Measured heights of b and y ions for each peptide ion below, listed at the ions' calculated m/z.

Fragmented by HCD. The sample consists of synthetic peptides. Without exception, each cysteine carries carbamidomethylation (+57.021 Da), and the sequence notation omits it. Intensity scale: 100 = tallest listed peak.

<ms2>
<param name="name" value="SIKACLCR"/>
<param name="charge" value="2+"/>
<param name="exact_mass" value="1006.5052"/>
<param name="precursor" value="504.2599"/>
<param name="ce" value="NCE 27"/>
<data>
<p mz="175.119" intensity="3" ann="y1"/>
<p mz="201.123" intensity="8" ann="b2"/>
<p mz="329.218" intensity="2" ann="b3"/>
<p mz="335.150" intensity="2" ann="y2"/>
<p mz="400.255" intensity="8" ann="b4"/>
<p mz="404.202" intensity="100" ann="y6 2+"/>
<p mz="448.234" intensity="4" ann="y3"/>
<p mz="460.744" intensity="7" ann="y7 2+"/>
<p mz="608.264" intensity="18" ann="y4"/>
<p mz="679.301" intensity="49" ann="y5"/>
<p mz="807.396" intensity="30" ann="y6"/>
</data>
</ms2>

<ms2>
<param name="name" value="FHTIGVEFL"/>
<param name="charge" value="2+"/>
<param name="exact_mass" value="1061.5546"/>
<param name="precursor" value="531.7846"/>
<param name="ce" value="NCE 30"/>
<data>
<p mz="132.102" intensity="69" ann="y1"/>
<p mz="279.170" intensity="83" ann="y2"/>
<p mz="285.135" intensity="23" ann="b2"/>
<p mz="386.182" intensity="22" ann="b3"/>
<p mz="392.703" intensity="2" ann="b7 2+"/>
<p mz="408.213" intensity="3" ann="y3"/>
<p mz="499.266" intensity="10" ann="b4"/>
<p mz="556.288" intensity="20" ann="b5"/>
<p mz="655.356" intensity="37" ann="b6"/>
<p mz="784.399" intensity="100" ann="b7"/>
<p mz="931.467" intensity="22" ann="b8"/>
</data>
</ms2>

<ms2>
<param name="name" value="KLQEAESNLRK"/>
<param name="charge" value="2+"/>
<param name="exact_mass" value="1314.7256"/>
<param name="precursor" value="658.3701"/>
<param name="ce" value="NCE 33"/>
<data>
<p mz="242.186" intensity="17" ann="b2"/>
<p mz="370.245" intensity="13" ann="b3"/>
<p mz="416.298" intensity="5" ann="y3"/>
<p mz="499.287" intensity="6" ann="b4"/>
<p mz="537.781" intensity="16" ann="y9 2+"/>
<p mz="585.317" intensity="15" ann="b10 2+"/>
<p mz="594.323" intensity="62" ann="y10 2+"/>
<p mz="617.373" intensity="34" ann="y5"/>
<p mz="699.367" intensity="5" ann="b6"/>
<p mz="746.416" intensity="28" ann="y6"/>
<p mz="817.453" intensity="61" ann="y7"/>
<p mz="946.495" intensity="93" ann="y8"/>
<p mz="1074.554" intensity="100" ann="y9"/>
<p mz="1187.638" intensity="57" ann="y10"/>
</data>
</ms2>